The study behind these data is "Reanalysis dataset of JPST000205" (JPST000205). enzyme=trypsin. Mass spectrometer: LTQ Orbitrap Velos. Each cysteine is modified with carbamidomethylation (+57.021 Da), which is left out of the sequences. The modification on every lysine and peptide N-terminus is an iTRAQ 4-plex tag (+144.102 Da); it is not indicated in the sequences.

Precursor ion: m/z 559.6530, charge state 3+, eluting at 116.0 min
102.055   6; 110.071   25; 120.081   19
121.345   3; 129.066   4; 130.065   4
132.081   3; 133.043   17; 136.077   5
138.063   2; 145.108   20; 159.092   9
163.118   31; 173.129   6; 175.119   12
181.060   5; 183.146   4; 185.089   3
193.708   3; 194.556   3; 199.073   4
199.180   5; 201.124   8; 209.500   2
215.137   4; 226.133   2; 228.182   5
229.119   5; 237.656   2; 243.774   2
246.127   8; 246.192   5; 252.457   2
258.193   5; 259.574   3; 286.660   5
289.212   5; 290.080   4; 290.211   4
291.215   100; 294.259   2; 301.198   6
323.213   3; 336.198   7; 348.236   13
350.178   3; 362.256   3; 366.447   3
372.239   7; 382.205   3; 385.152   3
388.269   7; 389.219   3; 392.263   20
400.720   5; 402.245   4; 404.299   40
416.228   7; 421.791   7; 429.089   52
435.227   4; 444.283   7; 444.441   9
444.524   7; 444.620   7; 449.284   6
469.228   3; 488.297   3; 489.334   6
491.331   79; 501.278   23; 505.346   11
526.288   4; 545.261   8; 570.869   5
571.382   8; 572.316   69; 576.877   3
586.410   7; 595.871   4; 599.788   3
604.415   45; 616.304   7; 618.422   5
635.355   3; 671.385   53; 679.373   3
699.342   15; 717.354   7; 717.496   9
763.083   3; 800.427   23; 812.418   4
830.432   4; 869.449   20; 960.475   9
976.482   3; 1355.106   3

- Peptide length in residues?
  It contains 12 residues.

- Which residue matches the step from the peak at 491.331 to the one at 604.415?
  The interval measures 113.084 and matches leucine or isoleucine (L/I), residue mass 113.084.

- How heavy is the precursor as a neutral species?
  1675.937 Da, from (m/z − 1.00728) × 3.

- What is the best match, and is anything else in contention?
  INEAVECLLSLK 99%

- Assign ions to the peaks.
  102.06 Imm-E | 133.04 Imm-C(cam) | 145.11 cleaved tag | 173.13 internal-LS-28 | 201.12 internal-LS | 229.12 internal-VE | 237.66 y3-17^2 | 258.19 b1 | 290.08 internal-EC | 291.22 y1 | 372.24 b2 | 404.30 y2 | 491.33 y3 | 501.28 b3 | 572.32 b4 | 586.41 y4-18 | 604.42 y4 | 671.39 b5 | 717.50 y5 | 800.43 b6

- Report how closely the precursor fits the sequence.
  m/z (calc) = 559.6547; error = -3.0 ppm.

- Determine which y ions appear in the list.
  y1, y2, y3, y4 and y5.

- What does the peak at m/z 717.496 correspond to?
  m/z 717.496 corresponds to y5, i.e. the last 5 residues (LLSLK), charge 1+.

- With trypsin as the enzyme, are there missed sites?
  None present.